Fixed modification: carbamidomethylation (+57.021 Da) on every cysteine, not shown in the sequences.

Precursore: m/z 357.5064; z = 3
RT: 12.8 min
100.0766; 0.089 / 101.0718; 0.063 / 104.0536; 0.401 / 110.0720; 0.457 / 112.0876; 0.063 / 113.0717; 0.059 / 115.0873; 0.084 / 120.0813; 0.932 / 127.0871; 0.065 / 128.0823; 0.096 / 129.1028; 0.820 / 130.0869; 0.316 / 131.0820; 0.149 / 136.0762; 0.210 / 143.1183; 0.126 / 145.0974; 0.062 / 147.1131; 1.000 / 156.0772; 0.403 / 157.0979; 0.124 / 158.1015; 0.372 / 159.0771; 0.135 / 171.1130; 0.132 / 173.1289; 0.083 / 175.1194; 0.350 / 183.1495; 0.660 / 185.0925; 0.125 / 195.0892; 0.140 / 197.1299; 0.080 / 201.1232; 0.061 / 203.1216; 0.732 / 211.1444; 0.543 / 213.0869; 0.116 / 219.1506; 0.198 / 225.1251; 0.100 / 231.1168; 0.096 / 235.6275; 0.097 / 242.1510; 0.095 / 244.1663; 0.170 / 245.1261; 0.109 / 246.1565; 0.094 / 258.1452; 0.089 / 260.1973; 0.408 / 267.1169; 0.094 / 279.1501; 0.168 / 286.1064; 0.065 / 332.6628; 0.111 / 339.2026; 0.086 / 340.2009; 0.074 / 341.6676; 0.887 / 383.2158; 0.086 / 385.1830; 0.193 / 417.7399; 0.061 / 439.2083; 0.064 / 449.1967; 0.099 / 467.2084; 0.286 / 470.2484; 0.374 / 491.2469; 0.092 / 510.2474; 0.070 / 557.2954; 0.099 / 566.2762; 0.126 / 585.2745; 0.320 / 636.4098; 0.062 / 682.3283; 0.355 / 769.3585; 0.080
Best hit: MVASPDSHAR
How sure: near certain, 99%
Modifications: none
Chemical formula: C43H71N15O15S
Error: -0.1 ppm
Matched intensity: 33%
Bonds covered: 8 of 9
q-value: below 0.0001
Source protein: Alpha-sarcoglycan (SGCA, Q16586)
Position in protein: 212-221
Taxon: Homo sapiens
Stretches of unproven order: M1-V2
Fragment assignments: 175.1194 -> y1, 246.1565 -> y2, 383.2158 -> y3, 470.2484 -> y4, 235.6275 -> y4(2+), 585.2745 -> y5, 682.3283 -> y6, 341.6676 -> y6(2+), 769.3585 -> y7, 385.1830 -> y7(2+), 231.1168 -> b2, 332.6628 -> y6-H2O(2+), 203.1216 -> a2, 258.1452 -> VAS internal, 104.0536 -> immonium M, 110.0720 -> immonium H, 112.0876 -> immonium R-NH3

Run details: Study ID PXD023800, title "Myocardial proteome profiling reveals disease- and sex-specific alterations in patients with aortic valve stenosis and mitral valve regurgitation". Derived from Homo sapiens. Left ventricular myocardial biopsies from patients with aortic valve stenosis, mitral valve regurgitation and healthy donor hearts were profiled by label-free proteomics to find disease- and sex-specific protein changes. Individual samples were measured on an Orbitrap Fusion, and a pooled reference peptide mix from all groups was measured on a Q Exactive HF-X. Sample conditions: run type: pooled QC; method: Q Exactive HF-X, label-free data-dependent acquisition, unfractionated. Proteins were subjected to digestion with trypsin. The fragmentation method was HCD.